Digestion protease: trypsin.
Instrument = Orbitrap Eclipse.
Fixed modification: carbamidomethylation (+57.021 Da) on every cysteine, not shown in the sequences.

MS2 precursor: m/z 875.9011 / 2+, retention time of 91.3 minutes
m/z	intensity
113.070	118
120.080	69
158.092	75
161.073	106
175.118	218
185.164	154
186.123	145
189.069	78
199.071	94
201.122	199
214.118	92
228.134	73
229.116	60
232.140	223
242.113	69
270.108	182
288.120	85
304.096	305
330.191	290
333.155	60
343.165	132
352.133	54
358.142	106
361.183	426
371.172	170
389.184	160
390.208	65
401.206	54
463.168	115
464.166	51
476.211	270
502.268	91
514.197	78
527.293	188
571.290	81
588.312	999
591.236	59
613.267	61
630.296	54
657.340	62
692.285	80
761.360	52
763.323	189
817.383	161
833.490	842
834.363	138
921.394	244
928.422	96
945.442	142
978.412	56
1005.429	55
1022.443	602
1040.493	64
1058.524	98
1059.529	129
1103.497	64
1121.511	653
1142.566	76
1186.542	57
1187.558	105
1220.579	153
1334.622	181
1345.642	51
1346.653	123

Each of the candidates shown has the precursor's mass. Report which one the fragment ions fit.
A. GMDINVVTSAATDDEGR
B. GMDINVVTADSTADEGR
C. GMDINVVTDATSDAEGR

Option A: GMDINVVTSAATDDEGR.

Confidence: very strong, 99%
Peak identities: 175.118 y1; 232.140 y2; 361.183 y3; 476.211 y4; 591.236 y5; 692.285 y6; 763.323 y7; 834.363 y8; 921.394 y9; 1022.443 y10; 1121.511 y11; 1220.579 y12; 1334.622 y13; 189.069 b2; 304.096 b3; 630.296 b6; 1059.529 b11; 158.092 y1-NH3; 1005.429 y10-NH3; 1103.497 y11-H2O; 514.197 b5-NH3; 613.267 b6-NH3; 1142.566 b12-H2O; 161.073 a2; 186.123 int. NV-CO; 201.122 int. VT; 214.118 int. NV; 228.134 int. IN; 270.108 int. ATD-H2O; 288.120 int. ATD; 343.165 int. DIN
Likely interfering peptide: VIQGFM[+15.9949]IQGGDPTGTGR, 2+, precursor 875.44. Ions: 390.208 y4; 588.312 y6; 817.383 y9; 945.442 y10; 1058.524 y11